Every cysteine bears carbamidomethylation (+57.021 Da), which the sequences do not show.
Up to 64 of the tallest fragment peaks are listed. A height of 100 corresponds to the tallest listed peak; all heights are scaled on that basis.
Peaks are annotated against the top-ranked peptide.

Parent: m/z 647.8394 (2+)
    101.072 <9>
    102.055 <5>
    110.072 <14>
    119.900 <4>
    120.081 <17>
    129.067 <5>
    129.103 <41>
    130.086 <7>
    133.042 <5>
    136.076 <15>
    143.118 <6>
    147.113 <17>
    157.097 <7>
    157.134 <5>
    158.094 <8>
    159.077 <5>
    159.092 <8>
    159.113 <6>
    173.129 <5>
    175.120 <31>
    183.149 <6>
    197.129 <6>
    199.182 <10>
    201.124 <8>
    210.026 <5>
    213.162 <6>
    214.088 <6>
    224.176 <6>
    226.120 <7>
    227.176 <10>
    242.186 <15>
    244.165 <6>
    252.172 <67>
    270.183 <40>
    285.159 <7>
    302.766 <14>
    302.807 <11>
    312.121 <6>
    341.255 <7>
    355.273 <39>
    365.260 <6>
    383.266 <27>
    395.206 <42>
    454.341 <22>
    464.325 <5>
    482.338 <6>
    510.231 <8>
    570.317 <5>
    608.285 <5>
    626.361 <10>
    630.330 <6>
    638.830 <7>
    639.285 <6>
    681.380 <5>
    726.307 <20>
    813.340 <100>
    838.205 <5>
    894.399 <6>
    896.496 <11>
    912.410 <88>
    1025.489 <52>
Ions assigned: 175.120 is y1, 395.206 is y3, 510.231 is y4, 726.307 is y6, 813.340 is y7, 912.410 is y8, 1025.489 is y9, 157.097 is b1, 270.183 is b2, 383.266 is b3, 482.338 is b4, 158.094 is y1-NH3, 894.399 is y8-H2O, 252.172 is b2-H2O, 365.260 is b3-H2O, 464.325 is b4-H2O, 129.103 is a1, 242.186 is a2, 355.273 is a3, 454.341 is a4, 638.830 is p-H2O^2, 199.182 is int(LL-CO), 213.162 is int(LV), 227.176 is int(LL), 102.055 is imm E, 136.076 is imm Y
Rank 1: (fo)-KLLVSSEDYGR (0.50) or K(fo)LLVSSEDYGR (0.15) or something unlisted (0.35)
Too few site-determining ions to place the modification firmly.

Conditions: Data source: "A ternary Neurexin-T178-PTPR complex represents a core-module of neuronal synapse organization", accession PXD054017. The study's record names Mus musculus and Rattus norvegicus. The peptides result from digestion with trypsin. The peptide ions were fragmented by HCD.